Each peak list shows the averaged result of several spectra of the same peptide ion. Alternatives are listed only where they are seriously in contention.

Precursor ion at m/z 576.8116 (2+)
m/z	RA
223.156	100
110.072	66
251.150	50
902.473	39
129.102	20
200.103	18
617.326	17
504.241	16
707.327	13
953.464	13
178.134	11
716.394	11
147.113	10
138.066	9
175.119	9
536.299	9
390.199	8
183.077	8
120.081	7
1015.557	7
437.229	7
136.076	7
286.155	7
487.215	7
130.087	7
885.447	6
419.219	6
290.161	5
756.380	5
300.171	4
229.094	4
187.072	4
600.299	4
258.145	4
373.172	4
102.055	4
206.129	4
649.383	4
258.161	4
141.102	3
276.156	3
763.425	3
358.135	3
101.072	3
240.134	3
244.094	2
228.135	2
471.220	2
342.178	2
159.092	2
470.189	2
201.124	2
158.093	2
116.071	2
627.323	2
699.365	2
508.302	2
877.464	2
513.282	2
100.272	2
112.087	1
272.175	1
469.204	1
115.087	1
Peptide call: HIWVINNEK
ID confidence: secure, 99%
PTMs: none
Elemental formula: C53H81N15O14
Bond coverage: 8 of 8
Peak assignments: a2 at 223.156 | Imm-H at 110.072 | b2 at 251.150 | y7 at 902.473 | y1-H2O at 129.102 | y5 at 617.326 | y4 at 504.241 | y6 at 716.394 | y1 at 147.113 | b4 at 536.299 | y3 at 390.199 | y8 at 1015.557 | b3 at 437.229 | internal WV at 286.155 | y4-NH3 at 487.215 | y1-NH3 at 130.087 | y7-NH3 at 885.447 | b3-H2O at 419.219 | internal IW at 300.171 | internal NN at 229.094 | y5-NH3 at 600.299 | y2-H2O at 258.145 | y3-NH3 at 373.172 | Imm-E at 102.055 | b5 at 649.383 | internal WV-CO at 258.161 | y2 at 276.156 | b6 at 763.425 | internal NNE at 358.135 | internal NE at 244.094 | internal IN at 228.135 | internal INNE at 471.220 | internal INN at 342.178 | Imm-W at 159.092 | y6-NH3 at 699.365 | a4 at 508.302 | b7 at 877.464 | internal WVIN at 513.282 | internal IW-CO at 272.175

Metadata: The sample analysed here came from Escherichia coli. Fragmentation used: HCD.